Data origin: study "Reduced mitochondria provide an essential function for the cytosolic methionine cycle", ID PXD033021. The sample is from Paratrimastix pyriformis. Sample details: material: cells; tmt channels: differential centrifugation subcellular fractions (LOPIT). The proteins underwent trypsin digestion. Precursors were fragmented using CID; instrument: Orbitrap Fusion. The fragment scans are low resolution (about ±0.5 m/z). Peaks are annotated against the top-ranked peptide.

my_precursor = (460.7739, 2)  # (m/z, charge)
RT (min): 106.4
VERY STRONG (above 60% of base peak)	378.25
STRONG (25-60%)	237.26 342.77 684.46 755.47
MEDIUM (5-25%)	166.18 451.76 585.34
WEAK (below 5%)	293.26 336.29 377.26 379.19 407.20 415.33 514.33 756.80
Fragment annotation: y1 166.18, y2 237.26, y3 336.29, b2 415.33, b3 514.33, b4 585.34, b5 684.46, b6 755.47, prec-H2O²⁺ 451.76
Peptide matches:
1. (tmt)-NAVAVAF (99%)
Modifications: a TMT 6/10/11-plex tag on the N-terminus | Formula: C40[13C]4H70N9[15N]O11 | Calculated monoisotopic mass: 919.5330 Da | Precursor error: +0.3 ppm | Explained intensity: 56% | Backbone bonds with an ion: 5 of 6 | Protein match: 40S ribosomal protein S16-1 (PAPYR_5594, A0ABQ8UHB8) | Location: 16-22 | Protein's organism: Paratrimastix pyriformis | Termini: one end was not made by the enzyme | Order not shown by the fragments: N1-A2